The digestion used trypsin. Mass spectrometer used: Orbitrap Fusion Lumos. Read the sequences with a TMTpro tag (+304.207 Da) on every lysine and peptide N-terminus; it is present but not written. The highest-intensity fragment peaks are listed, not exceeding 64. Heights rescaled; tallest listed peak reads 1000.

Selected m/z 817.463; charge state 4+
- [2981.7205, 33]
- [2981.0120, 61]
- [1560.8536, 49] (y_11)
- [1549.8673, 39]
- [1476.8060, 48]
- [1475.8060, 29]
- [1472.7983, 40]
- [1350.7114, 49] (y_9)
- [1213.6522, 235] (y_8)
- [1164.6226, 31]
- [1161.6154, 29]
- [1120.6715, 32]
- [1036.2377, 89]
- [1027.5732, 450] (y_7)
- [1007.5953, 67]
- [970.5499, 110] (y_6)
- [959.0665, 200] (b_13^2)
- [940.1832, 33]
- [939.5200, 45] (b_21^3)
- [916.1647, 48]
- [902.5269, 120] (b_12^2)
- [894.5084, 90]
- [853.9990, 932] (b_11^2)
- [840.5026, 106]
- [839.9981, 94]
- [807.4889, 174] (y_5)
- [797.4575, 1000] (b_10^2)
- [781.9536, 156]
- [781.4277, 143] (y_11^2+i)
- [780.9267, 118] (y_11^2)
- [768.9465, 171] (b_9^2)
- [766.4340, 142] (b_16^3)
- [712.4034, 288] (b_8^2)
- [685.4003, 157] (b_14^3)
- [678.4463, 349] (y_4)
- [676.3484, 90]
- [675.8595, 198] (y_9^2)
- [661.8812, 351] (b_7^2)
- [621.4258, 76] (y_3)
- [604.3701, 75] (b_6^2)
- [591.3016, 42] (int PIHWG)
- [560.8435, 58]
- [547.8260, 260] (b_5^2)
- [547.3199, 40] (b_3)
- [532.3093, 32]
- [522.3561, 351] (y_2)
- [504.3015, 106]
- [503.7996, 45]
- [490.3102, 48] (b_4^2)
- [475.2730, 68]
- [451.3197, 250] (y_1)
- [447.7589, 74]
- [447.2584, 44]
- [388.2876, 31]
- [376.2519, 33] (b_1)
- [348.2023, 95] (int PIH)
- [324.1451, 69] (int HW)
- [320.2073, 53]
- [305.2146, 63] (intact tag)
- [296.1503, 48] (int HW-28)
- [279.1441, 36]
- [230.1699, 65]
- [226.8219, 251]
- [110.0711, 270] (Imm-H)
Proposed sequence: ANGKDIDTIGIPIHWGYEGVAK, 99%
Mods: only the fixed ones | Intensity explained: 78% | Bonds covered: 20 of 21